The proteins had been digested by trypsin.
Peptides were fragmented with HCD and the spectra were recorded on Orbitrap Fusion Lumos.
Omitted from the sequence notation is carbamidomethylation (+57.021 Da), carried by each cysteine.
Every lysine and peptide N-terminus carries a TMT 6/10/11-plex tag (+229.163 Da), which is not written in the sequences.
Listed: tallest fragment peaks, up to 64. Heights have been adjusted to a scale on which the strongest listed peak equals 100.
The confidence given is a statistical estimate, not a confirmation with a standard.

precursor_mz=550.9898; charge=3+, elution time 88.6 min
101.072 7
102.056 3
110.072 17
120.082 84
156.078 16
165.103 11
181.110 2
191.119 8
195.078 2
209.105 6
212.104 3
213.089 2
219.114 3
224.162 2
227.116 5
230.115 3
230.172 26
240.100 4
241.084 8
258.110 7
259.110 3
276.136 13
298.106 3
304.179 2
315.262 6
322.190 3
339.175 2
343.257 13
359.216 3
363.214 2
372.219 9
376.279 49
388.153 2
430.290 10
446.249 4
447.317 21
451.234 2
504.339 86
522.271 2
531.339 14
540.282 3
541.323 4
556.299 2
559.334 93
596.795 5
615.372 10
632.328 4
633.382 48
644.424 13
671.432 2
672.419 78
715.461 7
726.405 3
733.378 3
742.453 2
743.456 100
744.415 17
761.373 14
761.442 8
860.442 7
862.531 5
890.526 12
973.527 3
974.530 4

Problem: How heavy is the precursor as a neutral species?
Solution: Neutral mass = 3 × (m/z − 1.00728) = 1649.948 Da.

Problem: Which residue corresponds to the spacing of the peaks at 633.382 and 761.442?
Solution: For a gap of 128.060, the match is glutamine (Q), with residue mass 128.059.

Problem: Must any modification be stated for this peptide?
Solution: No, none to report.

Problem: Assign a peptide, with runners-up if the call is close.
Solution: ISEIAFQEGAK (99%)

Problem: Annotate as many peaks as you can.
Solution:
101.072	Q immonium
102.056	E immonium
120.082	F immonium
191.119	int. AF-CO
219.114	int. AF
224.162	y2^2
230.115	int. QE-CO
230.172	whole tag
240.100	int. QE-H2O
258.110	int. QE
276.136	int. FQ
315.262	a1
343.257	b1
372.219	y5-H2O^2
376.279	y1
430.290	b2
446.249	y6-NH3^2
447.317	y2
504.339	y3
531.339	a3
541.323	b3-H2O
559.334	b3
615.372	y4-H2O
633.382	y4
644.424	a4
672.419	b4
715.461	a5
743.456	b5
744.415	y5-NH3
761.442	y5
862.531	a6
890.526	b6